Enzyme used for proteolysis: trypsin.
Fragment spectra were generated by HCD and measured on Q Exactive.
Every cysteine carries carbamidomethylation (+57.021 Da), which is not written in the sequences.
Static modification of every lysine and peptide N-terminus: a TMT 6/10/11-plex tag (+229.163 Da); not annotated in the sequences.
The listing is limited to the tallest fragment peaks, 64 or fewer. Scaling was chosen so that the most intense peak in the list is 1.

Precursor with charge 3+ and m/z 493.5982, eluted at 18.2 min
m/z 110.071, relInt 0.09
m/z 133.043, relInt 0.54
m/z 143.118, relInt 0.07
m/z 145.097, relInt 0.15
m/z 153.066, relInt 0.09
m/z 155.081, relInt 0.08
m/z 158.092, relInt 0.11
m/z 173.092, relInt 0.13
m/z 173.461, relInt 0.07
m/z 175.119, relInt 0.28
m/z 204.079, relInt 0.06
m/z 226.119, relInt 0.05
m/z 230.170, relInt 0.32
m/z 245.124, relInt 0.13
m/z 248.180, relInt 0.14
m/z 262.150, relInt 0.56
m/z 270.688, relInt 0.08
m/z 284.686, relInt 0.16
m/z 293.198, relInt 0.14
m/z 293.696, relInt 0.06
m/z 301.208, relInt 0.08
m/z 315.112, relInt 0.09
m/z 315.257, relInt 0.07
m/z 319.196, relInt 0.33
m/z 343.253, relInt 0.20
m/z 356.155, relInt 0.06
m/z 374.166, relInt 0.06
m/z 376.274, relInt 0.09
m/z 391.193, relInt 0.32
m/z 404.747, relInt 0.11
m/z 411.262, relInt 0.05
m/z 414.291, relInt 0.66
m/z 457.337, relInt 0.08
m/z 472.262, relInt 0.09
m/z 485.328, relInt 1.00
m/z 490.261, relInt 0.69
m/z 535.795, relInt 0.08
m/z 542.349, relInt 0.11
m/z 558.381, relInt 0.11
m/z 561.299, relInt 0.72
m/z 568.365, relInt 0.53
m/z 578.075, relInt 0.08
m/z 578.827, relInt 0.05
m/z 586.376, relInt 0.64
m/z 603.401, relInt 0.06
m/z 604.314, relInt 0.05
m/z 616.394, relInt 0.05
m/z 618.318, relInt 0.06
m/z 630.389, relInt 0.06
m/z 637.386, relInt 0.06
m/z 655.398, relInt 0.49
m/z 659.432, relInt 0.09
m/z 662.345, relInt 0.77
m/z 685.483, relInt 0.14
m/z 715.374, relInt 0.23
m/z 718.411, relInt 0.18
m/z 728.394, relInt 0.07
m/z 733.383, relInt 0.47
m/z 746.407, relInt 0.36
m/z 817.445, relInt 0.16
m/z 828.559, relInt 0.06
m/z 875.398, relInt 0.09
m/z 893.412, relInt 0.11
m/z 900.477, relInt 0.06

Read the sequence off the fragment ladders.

A precursor at m/z 493.5982 with charge 3+ means a neutral mass of 1477.773 Da.

In the y series, reading runs from the C-terminus and begins at water plus a proton (19.018):
y1 175.119: +156.101 = R
y2 262.150: +87.031 = S
y3 391.193: +129.043 = E
y4 490.261: +99.068 = V
y5 561.299: +71.038 = A
y6 662.345: +101.046 = T
y7 733.383: +71.038 = A
y8 893.412: +160.029 = C(+57.02)
MH+ - last y ion: 585.37 = an unread stretch

b series, read from the N-terminus, starting from a proton (1.007):
b1 343.253: +342.246 = L/I with the terminal +229.16
b2 414.291: +71.038 = A
b3 485.328: +71.037 = A
b4 586.376: +101.048 = T
b5 746.407: +160.031 = C(+57.02)
b6 817.445: +71.038 = A

Matched to LAATCATAVESR, 1477.776 Da calc. These steps cannot tell L from I.

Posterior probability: 0.99
What each peak is:
- y(1), 175.119
- y(2), 262.150
- y(3), 391.193
- y(4), 490.261
- y(5), 561.299
- y(6), 662.345
- y(7), 733.383
- y(8), 893.412
- b(1), 343.253
- b(2), 414.291
- b(3), 485.328
- b(4), 586.376
- b(5), 746.407
- b(6), 817.445
- y(1)-NH3, 158.092
- y(2)-NH3, 245.124
- y(3)-NH3, 374.166
- y(7)-H2O, 715.374
- y(8)-H2O, 875.398
- b(4)-H2O, 568.365
- b(5)-H2O, 728.394
- b(7)-H2O, 900.477
- a(1), 315.257
- a(3), 457.337
- a(4), 558.381
- a(5), 718.411
- int AT-CO, 145.097
- int AT-H2O, 155.081
- int AT, 173.092
- imm(C(cam)), 133.043
- intact tag, 230.170